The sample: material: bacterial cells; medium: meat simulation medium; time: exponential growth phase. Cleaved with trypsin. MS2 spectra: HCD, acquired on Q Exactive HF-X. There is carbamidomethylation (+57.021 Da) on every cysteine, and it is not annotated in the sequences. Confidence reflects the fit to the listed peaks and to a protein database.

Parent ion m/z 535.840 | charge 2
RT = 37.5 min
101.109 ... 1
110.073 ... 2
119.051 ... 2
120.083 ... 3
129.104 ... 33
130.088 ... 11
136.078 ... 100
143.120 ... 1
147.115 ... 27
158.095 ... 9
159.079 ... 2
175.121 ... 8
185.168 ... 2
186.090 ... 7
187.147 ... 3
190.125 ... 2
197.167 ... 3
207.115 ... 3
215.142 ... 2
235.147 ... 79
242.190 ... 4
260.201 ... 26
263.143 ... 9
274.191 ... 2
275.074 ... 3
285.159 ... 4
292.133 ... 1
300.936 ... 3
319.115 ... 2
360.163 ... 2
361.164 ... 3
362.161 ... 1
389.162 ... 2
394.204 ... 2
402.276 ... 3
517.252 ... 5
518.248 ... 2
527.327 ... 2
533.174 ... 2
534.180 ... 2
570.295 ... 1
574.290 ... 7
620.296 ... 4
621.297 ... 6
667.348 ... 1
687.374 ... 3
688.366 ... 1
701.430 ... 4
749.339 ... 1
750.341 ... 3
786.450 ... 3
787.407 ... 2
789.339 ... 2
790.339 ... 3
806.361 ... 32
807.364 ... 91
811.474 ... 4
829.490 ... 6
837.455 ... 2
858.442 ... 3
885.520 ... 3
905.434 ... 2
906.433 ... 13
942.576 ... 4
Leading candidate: KIQAIDAALK
Chance of being right: 99%
PTMs: none
Chemical formula: C48H87N13O14
Explained intensity: 21%
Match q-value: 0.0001
Source protein: RNA polymerase subunit sigma-70 (deoR, A0A1D2LIC1)
Protein positions: 283-292
Measured neutral mass: 1069.665 Da
Order taken from the database: A4-D6
Peak assignments: a1 101.109 | y1-H2O 129.104 | y1-NH3 130.088 | y1 147.115 | b2 242.190 | y2 260.201 | y4 402.276 | parent-NH3(2+) 527.327 | y7 701.430 | b8 811.474 | y8 829.490 | y9 942.576